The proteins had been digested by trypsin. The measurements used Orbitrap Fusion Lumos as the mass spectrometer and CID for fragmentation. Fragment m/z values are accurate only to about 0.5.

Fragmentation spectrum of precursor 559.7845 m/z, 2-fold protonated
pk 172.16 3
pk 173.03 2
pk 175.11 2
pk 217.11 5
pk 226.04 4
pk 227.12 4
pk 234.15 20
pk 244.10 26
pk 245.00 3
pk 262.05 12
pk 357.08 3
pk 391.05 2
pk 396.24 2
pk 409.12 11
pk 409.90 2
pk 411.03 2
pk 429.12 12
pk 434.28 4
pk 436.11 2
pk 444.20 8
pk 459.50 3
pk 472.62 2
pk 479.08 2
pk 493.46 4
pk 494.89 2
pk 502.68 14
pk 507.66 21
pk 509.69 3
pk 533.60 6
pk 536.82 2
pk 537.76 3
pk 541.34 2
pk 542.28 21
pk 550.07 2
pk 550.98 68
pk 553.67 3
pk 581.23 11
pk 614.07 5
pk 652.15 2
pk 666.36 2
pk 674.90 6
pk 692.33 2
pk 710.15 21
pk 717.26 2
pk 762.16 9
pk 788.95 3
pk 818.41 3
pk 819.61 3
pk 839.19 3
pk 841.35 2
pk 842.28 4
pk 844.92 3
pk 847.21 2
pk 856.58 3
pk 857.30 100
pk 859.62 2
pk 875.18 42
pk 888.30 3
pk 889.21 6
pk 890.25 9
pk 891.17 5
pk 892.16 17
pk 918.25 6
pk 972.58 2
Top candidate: NFFEHSIPK, probability 99%
Chemical formula: C53H75N13O14; Calculated mass: 1117.5556 Da; Precursor error: -1.1 ppm; Bonds covered: 7 of 8; Measured neutral mass: 1117.554 Da
Assignments: 244.10 y2 +PK, 357.08 y3 +I, 444.20 y4 +S, 581.23 y5 +H, 710.15 y6 +E, 857.30 y7 +F, 502.68 y8++ +F, 262.05 b2 +NF, 409.12 b3 +F, 762.16 b6 +EHS, 875.18 b7 +I, 226.04 y2-H2O, 692.33 y6-H2O, 391.05 b3-H2O, 234.15 a2, 429.12 y7++ or b7-H2O++, 550.98 parent-H2O++